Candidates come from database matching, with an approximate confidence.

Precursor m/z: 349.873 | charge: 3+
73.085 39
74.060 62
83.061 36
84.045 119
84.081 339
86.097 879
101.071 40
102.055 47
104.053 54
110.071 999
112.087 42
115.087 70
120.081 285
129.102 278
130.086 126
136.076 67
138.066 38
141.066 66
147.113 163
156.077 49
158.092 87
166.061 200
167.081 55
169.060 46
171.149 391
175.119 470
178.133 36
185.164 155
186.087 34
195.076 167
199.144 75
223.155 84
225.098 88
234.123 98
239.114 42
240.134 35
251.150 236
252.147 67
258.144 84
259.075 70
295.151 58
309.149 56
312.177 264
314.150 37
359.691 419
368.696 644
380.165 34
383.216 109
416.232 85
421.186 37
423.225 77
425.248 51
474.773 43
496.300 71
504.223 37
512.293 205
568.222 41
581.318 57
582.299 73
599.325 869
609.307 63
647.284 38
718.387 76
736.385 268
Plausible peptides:
#1 VVIHSSIHR (confidence 99%)
Modifications: none
Elemental formula: C46H78N16O12
Calculated mass: 1046.5985 Da
Matched intensity: 63%
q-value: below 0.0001
Protein: EIF3M (MEDL_783, A0A8S3PUC6)
Location: 277-285
Protein's organism: Mytilus edulis
Order not fixed by the main ion series: S6-I7
Peak assignments: 110.071 imm H | 86.097 imm L/I | 599.325 y_5 | 368.696 y_6++ | 175.119 y_1 | 359.691 y_6-H2O++ | 171.149 a_2 | 736.385 y_6 | 312.177 y_2 | 251.150 int IH | 512.293 y_4 | 225.098 int HS | 158.092 y_1-NH3 | 416.232 y_7-H2O++ | 223.155 int IH-CO | 199.144 b_2 | 582.299 y_5-NH3 | 295.151 y_2-NH3 | 581.318 y_5-H2O | 474.773 y_8++ | 112.087 imm R-NH3

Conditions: Sample source (organism): Mytilus edulis. The proteins had been digested by trypsin. MS instrument: Q Exactive.